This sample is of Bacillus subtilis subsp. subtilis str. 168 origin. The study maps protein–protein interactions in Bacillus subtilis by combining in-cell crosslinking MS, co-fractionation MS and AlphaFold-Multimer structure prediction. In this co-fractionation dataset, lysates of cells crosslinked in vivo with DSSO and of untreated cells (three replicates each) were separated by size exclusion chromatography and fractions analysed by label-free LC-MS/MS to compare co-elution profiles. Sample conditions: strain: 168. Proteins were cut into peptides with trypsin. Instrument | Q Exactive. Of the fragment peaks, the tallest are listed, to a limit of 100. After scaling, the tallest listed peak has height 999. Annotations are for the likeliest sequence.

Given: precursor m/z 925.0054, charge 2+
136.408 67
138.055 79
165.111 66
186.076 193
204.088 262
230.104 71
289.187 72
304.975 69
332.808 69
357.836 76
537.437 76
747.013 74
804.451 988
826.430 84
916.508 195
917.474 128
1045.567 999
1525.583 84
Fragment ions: 1045.567 (y10), 804.451 (b7), 916.508 (precursor-NH3^2+)
Possible peptides:
- KEISKFASSLPEGTQVK [60%]
- none of these [40%]
Observed mass: 1847.996 Da